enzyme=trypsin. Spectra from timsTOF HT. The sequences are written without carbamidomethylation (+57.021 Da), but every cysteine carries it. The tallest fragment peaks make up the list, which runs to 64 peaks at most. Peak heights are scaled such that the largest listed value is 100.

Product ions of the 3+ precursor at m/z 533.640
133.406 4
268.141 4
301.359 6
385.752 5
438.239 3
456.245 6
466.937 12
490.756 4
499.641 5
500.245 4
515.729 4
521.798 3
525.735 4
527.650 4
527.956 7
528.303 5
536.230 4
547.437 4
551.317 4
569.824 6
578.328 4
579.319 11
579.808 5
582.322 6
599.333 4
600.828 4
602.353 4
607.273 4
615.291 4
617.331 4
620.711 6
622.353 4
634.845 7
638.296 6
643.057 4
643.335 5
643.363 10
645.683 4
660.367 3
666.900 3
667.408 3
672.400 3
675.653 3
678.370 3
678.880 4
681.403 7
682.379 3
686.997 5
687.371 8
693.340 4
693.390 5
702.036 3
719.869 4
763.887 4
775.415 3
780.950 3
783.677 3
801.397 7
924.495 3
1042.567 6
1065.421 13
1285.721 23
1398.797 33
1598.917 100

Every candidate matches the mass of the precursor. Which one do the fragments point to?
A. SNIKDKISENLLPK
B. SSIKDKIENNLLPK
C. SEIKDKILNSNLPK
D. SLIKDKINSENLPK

D fits best. Count of matched b and y ions: 1 for A, 1 for B, 1 for C and 8 for D.

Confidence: 99%
Fragment ions: 687.371 -> y6, 801.397 -> y7, 521.798 -> y9²⁺, 579.319 -> y10²⁺, 1285.721 -> y11, 643.363 -> y11²⁺, 1398.797 -> y12, 466.937 -> y12³⁺, 678.370 -> b12²⁺, 582.322 -> y5-H2O, 634.845 -> y11-NH3²⁺, 667.408 -> b6-H2O, 527.956 -> p-NH3³⁺, 1598.917 -> p